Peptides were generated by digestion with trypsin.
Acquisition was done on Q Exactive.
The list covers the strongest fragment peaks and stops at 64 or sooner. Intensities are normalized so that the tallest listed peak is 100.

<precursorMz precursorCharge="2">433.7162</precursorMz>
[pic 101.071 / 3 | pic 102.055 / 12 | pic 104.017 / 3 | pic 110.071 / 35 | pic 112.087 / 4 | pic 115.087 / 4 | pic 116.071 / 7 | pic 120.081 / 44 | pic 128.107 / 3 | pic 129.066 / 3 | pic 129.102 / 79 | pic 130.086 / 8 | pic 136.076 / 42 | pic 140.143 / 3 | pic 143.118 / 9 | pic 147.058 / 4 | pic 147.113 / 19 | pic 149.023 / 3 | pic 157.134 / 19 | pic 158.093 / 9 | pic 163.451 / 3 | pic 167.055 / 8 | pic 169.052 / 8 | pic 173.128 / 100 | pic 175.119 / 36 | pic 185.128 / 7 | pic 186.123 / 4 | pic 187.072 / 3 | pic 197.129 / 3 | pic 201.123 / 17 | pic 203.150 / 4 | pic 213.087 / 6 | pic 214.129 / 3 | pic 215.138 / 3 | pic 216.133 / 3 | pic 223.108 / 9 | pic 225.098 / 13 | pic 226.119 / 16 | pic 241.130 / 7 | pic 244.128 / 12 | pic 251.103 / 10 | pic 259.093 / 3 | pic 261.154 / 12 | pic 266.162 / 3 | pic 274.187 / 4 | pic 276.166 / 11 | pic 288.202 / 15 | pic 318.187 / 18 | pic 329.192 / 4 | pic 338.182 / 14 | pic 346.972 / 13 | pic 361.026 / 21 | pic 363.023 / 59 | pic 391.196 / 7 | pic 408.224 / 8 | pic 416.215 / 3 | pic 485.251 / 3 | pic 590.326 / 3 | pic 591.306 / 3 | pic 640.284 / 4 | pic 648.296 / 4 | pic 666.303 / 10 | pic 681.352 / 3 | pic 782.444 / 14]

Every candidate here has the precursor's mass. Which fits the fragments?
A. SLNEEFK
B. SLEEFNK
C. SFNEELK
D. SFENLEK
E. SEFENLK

SLEEFNK, option B.

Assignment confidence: probable, 90%
Annotation: 147.11 [y1]; 261.15 [y2]; 408.22 [y3]; 666.30 [y5]; 201.12 [b2]; 129.10 [y1-H2O]; 130.09 [y1-NH3]; 244.13 [y2-NH3]; 391.20 [y3-NH3]; 648.30 [y5-H2O]; 173.13 [a2]; 102.06 [imm. E]; 120.08 [imm. F]